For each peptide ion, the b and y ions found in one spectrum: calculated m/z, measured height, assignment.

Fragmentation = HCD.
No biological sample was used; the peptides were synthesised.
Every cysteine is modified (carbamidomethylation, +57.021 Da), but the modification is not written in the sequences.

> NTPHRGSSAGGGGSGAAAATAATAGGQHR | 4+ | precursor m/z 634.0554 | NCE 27
175.119	0.060 = y1+
216.098	0.330 = b2+
312.178	0.030 = y2+
313.162	0.060 = y6++
363.686	0.120 = y7++
375.686	0.010 = b7++
399.204	0.100 = y8++
419.202	0.040 = b8++
434.723	0.070 = y9++
440.236	0.010 = y3+
451.208	0.050 = b16+++
454.720	0.070 = b9++
474.887	0.110 = b17+++
483.231	0.080 = b10++
485.247	0.110 = y10++
497.258	0.100 = y4+
498.566	0.150 = b18+++
511.742	0.060 = b11++
520.765	0.060 = y11++
522.245	0.080 = b19+++
540.253	0.050 = b12++
554.279	0.550 = y5+
555.928	0.100 = b20+++
568.763	0.110 = b13++
579.607	0.030 = b21+++
591.802	0.080 = y13++
603.286	0.060 = b22+++
612.279	0.070 = b14++
625.316	0.670 = y6+
627.321	0.030 = y14++
636.968	0.040 = b23+++
640.790	0.140 = b15++
655.832	0.110 = y15++
676.309	0.270 = b16++
699.348	0.040 = y16++
711.827	0.400 = b17++
726.364	0.530 = y7+
727.858	0.060 = y17++
741.024	0.020 = y26+++
741.348	0.060 = b27+++
747.346	0.340 = b18++
756.369	0.080 = y18++
773.375	1.000 = y27+++
782.864	0.260 = b19++
784.880	0.070 = y19++
797.401	0.490 = y8+
813.391	0.190 = y20++
833.388	0.130 = b20++
848.909	0.030 = y21++
868.438	0.200 = y9+
868.907	0.070 = b21++
892.425	0.010 = y22++
904.425	0.060 = b22++
908.433	0.040 = b9+
965.455	0.020 = b10+
969.486	0.170 = y10+
1040.523	0.080 = y11+
1111.560	0.020 = y12+

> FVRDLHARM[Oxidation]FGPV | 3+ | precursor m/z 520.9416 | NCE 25
215.139	0.350 = y2+
272.160	0.060 = y3+
384.711	0.170 = b6++
420.230	0.040 = b7++
465.734	0.060 = y8++
498.280	0.030 = b8++
518.272	0.540 = b4+
522.276	0.630 = y9++
571.798	0.030 = b9++
631.356	0.070 = b5+
645.332	0.100 = b10++
657.840	0.010 = y11++
673.843	1.000 = b11++
722.365	0.050 = y6+
793.403	0.110 = y7+

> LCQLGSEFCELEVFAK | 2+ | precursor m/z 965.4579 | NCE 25
147.113	0.070 = y1+
218.150	0.180 = y2+
274.122	0.520 = b2+
365.218	0.500 = y3+
402.181	0.930 = b3+
464.287	0.230 = y4+
515.265	0.390 = b4+
572.286	0.120 = b5+
593.329	0.160 = y5+
659.318	0.060 = b6+
706.413	0.110 = y6+
764.871	0.020 = y13++
788.361	0.070 = b7+
828.901	0.270 = y14++
835.456	0.090 = y7+
908.916	0.140 = y15++
935.429	0.070 = b8+
995.487	0.240 = y8+
1095.460	0.010 = b9+
1142.555	0.360 = y9+
1224.502	0.030 = b10+
1271.598	0.230 = y10+
1337.586	0.030 = b11+
1358.630	0.310 = y11+
1415.651	1.000 = y12+
1466.629	0.050 = b12+
1528.735	0.380 = y13+
1565.697	0.050 = b13+
1656.794	0.170 = y14+
1712.766	0.020 = b14+

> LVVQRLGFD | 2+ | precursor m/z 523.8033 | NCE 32
134.045	0.020 = y1+
213.160	0.240 = b2+
281.113	0.030 = y2+
312.228	0.020 = b3+
417.727	0.040 = y7++
596.388	0.030 = b5+
607.320	0.080 = y5+
709.472	0.020 = b6+
735.378	0.220 = y6+
766.493	0.030 = b7+
834.447	1.000 = y7+
913.562	0.020 = b8+
933.515	0.140 = y8+

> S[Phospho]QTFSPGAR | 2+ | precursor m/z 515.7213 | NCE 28
175.119	0.080 = y1+
200.619	0.020 = y4++
296.064	0.170 = b2+
303.178	0.050 = y3+
397.112	0.120 = b3+
400.230	0.810 = y4+
487.262	1.000 = y5+
631.212	0.010 = b5+
634.331	0.760 = y6+
735.378	0.600 = y7+

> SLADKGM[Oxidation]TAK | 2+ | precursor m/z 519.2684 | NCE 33
147.113	0.340 = y1+
201.123	0.920 = b2+
218.150	0.110 = y2+
258.145	0.020 = b5++
272.160	0.120 = b3+
319.198	0.090 = y3+
326.178	0.070 = y6++
383.692	0.120 = y7++
410.697	0.040 = b8++
419.210	0.630 = y8++
466.233	0.040 = y4+
475.752	0.230 = y9++
523.254	0.310 = y5+
572.304	0.040 = b6+
651.349	0.330 = y6+
719.339	0.020 = b7+
766.376	0.410 = y7+
820.387	0.090 = b8+
837.413	1.000 = y8+
891.424	0.040 = b9+

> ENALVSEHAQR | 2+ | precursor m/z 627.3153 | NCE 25
175.119	0.050 = y1+
244.093	0.120 = b2+
303.178	0.050 = y2+
315.130	0.380 = b3+
364.178	0.030 = y6++
374.215	0.110 = y3+
413.712	0.060 = y7++
428.214	0.260 = b4+
470.254	0.110 = y8++
505.773	0.230 = y9++
511.274	0.190 = y4+
527.282	0.120 = b5+
562.794	0.100 = y10++
614.314	0.020 = b6+
640.316	0.160 = y5+
727.348	1.000 = y6+
826.417	0.680 = y7+
880.416	0.040 = b8+
939.501	0.210 = y8+
951.453	0.030 = b9+
1010.538	0.090 = y9+
1079.512	0.040 = b10+

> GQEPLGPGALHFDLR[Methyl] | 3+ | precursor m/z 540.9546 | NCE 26
186.087	0.320 = b2+
302.219	0.220 = y2+
315.130	0.130 = b3+
351.190	0.010 = y5++
471.761	0.010 = y8++
520.288	0.160 = y9++
529.275	0.060 = b11++
548.799	0.370 = y10++
564.314	0.030 = y4+
605.341	0.120 = y11++
653.867	1.000 = y12++
701.373	0.050 = y5+
718.388	0.170 = y13++
814.457	0.030 = y6+
1039.568	0.020 = y9+
1096.590	0.030 = y10+

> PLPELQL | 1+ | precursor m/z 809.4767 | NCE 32
211.144	0.210 = b2+
260.160	0.120 = y2+
308.197	0.030 = b3+
373.245	0.190 = y3+
437.239	0.260 = b4+
502.287	0.020 = y4+
550.324	0.170 = b5+
599.340	1.000 = y5+
678.382	0.100 = b6+
712.424	0.080 = y6+

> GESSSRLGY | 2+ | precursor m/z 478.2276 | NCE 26
182.081	0.160 = y1+
187.071	0.430 = b2+
239.103	0.090 = y2+
274.103	0.080 = b3+
352.187	0.030 = y3+
385.196	0.120 = y7++
508.288	0.040 = y4+
595.320	0.240 = y5+
604.269	0.080 = b6+
682.352	0.290 = y6+
717.353	0.060 = b7+
769.384	1.000 = y7+
774.374	0.080 = b8+

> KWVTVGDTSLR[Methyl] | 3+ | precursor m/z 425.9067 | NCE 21
189.135	0.120 = y1+
245.653	0.260 = y4++
302.219	0.280 = y2+
303.166	0.050 = y5++
336.197	0.040 = b6++
381.211	0.100 = y7++
389.251	0.710 = y3+
414.250	0.270 = b3+
444.235	0.050 = b8++
490.298	0.670 = y4+
515.298	1.000 = b4+
605.325	0.350 = y5+
614.366	0.550 = b5+
662.347	0.930 = y6+
671.388	0.160 = b6+
786.414	0.250 = b7+

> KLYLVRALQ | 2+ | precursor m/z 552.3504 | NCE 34
147.076	0.100 = y1+
242.186	0.090 = b2+
260.160	0.010 = y2+
405.250	0.040 = b3+
479.316	0.030 = b8++
487.299	0.060 = y4+
488.303	0.020 = y8++
518.334	0.010 = b4+
586.367	0.190 = y5+
617.402	0.010 = b5+
699.451	0.290 = y6+
844.540	0.020 = b7+
862.515	1.000 = y7+
957.624	0.040 = b8+
975.599	0.440 = y8+